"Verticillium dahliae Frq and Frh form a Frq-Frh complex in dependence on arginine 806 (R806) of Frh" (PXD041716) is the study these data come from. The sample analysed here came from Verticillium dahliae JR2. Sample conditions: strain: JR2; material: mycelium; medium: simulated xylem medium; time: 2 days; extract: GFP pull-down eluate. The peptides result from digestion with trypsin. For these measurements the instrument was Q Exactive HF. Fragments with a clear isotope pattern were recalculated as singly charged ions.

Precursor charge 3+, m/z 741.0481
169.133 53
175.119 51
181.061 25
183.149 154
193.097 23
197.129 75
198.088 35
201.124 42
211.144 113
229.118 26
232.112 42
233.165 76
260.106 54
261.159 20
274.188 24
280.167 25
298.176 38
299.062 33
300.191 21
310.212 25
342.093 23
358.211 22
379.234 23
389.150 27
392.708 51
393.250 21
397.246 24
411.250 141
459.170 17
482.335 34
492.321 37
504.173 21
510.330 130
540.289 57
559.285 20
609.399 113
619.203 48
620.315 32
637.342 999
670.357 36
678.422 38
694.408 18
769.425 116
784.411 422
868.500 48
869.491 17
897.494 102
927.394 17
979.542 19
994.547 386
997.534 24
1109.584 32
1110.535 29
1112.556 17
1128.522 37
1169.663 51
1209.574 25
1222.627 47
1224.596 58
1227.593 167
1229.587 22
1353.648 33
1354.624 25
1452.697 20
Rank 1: VPISLVC[Carbamidomethyl]VEDDPLFPEHVR (prob. 0.98)
Mods: carbamidomethylation on C7; Precursor mass error: -1.1 ppm; Explained intensity: 89%; Cleavages seen: 17 of 18; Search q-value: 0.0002; Protein match: Dienelactone hydrolase domain-containing protein (BJF96_g9279, A0A2J8DQ52); Location: 251-269; Organism: Verticillium dahliae; Precursor neutral mass: 2220.122 Da
Labelled peaks: 169.133 a2+; 175.119 y1+; 183.149 internal PI-CO; 197.129 b2+; 201.124 internal IS; 211.144 internal PI; 229.118 internal VE; 232.112 internal VC[Carbamidomethyl]-CO; 233.165 internal LF-CO; 260.106 internal VC[Carbamidomethyl]; 261.159 internal LF; 274.188 y2+; 280.167 internal PIS-H2O; 298.176 internal PIS; 300.191 internal SLV; 310.212 b3+; 358.211 internal PLF; 379.234 b4-H2O+; 389.150 internal C[Carbamidomethyl]VE; 392.708 y6++; 397.246 b4+; 411.250 y3+; 459.170 internal VEDD; 482.335 a5+; 492.321 b5-H2O+; 504.173 internal C[Carbamidomethyl]VED; 510.330 b5+; 540.289 y4+; 609.399 b6+; 620.315 y5-NH3+; 637.342 y5+; 670.357 internal PISLVC[Carbamidomethyl]; 769.425 b7+; 784.411 y6+; 868.500 b8+; 897.494 y7+; 979.542 b9-H2O+; 994.547 y8+; 997.534 b9+; 1109.584 y9+; 1112.556 b10+; 1209.574 b11-H2O+; 1224.596 y10+; 1227.593 b11+; 1353.648 y11+; 1452.697 y12+